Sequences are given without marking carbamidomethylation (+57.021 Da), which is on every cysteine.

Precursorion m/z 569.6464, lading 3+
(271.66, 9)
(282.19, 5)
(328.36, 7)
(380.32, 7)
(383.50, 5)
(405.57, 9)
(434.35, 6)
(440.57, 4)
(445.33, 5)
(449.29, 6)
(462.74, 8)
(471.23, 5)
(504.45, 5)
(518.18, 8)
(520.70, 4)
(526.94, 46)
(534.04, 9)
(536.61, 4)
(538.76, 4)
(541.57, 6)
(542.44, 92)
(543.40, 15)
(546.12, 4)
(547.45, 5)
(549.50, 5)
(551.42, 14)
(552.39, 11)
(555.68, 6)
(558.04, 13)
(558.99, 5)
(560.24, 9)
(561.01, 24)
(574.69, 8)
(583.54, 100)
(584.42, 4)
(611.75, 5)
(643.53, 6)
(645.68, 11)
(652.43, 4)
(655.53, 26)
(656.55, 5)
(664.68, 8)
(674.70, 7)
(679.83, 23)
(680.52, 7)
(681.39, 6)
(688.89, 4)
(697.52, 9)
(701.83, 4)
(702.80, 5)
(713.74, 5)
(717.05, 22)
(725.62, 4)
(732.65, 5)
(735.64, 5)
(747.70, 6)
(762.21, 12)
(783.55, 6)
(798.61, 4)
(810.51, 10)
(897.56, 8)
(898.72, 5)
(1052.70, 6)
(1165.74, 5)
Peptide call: IR(+10.01)DFIIIEAYMFR(+10.01)
Confidence: 60%
Lower-ranked matches: IR(+10.01)DFIIEIAYMFR(+10.01) 5%
Measured neutral mass: 1705.917 Da
Marked peaks under the best match: 271.66: b4++, 445.33: y3-H2O, 518.18: y8-H2O++, 526.94: y8++, 541.57: b9++, 542.44: b4, 543.40: b4 13C, 574.69: y9-H2O++, 583.54: y9++, 655.53: b5, 656.55: b5 13C, 697.52: y5, 762.21: b12++, 1052.70: y8, 1165.74: y9

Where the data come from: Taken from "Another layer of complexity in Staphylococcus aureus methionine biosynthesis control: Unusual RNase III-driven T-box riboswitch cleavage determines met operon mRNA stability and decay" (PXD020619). The sample is from Staphylococcus aureus subsp. aureus str. Newman. The protease used was trypsin. Fragmentation technique: CID. Low-resolution MS/MS; allow 0.5 m/z on fragment masses.